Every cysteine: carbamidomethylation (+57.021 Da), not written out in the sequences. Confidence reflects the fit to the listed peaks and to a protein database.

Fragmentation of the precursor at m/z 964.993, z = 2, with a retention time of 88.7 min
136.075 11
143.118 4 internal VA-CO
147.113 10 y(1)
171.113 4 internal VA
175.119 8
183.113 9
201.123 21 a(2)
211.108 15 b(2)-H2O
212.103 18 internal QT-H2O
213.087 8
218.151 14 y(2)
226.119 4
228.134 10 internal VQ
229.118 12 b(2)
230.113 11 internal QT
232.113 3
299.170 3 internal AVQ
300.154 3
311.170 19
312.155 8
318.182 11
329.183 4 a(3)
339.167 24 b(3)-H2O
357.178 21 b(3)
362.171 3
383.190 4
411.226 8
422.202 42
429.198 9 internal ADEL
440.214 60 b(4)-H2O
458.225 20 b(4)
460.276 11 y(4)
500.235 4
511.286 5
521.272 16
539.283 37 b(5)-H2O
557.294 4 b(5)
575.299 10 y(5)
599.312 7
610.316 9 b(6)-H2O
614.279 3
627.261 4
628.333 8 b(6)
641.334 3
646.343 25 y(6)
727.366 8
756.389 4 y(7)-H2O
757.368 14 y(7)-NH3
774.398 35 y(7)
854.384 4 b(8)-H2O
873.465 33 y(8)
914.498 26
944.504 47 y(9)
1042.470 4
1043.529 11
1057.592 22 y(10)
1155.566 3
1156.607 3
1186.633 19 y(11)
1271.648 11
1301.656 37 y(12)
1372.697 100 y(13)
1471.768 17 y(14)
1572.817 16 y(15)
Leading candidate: EVQTVADELAVQADEIAK (almost certain, 99%)
PTMs: none | Theoretical neutral mass: 1927.9739 Da | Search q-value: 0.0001 | Protein: Outer-arm dynein gamma (GL50803_0016804B, A0A644EYZ9) | Location: 1235-1252 | Organism: Giardia intestinalis | Measured neutral mass: 1927.971 Da | Order not fixed by the main ion series: E1-V2, E15-I16

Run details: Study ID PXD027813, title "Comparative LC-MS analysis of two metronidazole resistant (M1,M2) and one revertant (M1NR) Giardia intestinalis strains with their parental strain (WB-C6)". The biological material was derived from Giardia lamblia ATCC 50803. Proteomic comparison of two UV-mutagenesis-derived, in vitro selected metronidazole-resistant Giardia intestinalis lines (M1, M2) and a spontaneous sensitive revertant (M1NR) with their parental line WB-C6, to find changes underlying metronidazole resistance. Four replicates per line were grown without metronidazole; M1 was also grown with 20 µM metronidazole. Experimental condition: material: trophozoite cells; medium: TYI-S-33; strain: WB-C6; genotype: parental, metronidazole sensitive. The digesting enzyme was trypsin. Recorded with HCD fragmentation (instrument: Q Exactive Plus).